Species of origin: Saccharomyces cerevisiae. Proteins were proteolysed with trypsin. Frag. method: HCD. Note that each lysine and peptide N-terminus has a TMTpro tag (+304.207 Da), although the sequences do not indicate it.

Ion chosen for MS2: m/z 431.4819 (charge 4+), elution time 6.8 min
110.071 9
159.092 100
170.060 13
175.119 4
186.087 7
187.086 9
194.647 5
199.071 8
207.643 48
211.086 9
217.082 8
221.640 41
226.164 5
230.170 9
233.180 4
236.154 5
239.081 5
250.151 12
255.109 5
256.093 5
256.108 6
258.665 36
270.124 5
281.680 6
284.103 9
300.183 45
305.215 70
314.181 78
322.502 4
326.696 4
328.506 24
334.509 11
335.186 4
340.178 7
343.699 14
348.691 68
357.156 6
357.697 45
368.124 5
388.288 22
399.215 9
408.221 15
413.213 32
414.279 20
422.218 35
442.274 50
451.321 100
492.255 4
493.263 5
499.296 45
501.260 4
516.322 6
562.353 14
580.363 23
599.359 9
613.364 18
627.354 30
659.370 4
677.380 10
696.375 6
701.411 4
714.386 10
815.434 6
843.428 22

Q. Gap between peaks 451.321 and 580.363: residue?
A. For a gap of 129.042, the match is glutamate (E), with residue mass 129.043.

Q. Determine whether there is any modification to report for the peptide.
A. Negative.

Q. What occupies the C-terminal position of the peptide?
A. Lysine [K].

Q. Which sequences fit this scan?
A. HGQSEWNEK
Certainty: 0.99

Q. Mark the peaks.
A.
| m/z | ion |
|---|---|
| 451.321 | y1 |
| 226.164 | y1++ |
| 580.363 | y2 |
| 442.274 | b1 |
| 221.640 | b1++ |
| 499.296 | b2 |
| 250.151 | b2++ |
| 627.354 | b3 |
| 314.181 | b3++ |
| 714.386 | b4 |
| 357.697 | b4++ |
| 843.428 | b5 |
| 422.218 | b5++ |
| 562.353 | y2-H2O |
| 281.680 | y2-H2O++ |
| 677.380 | y3-NH3 |
| 696.375 | b4-H2O |
| 348.691 | b4-H2O++ |
| 413.213 | b5-H2O++ |
| 414.279 | a1 |
| 599.359 | a3 |
| 815.434 | a5 |
| 186.087 | internal GQ |
| 199.071 | internal SE-H2O |
| 217.082 | internal SE |
| 110.071 | immonium H |
| 159.092 | immonium W |
| 305.215 | tag ion |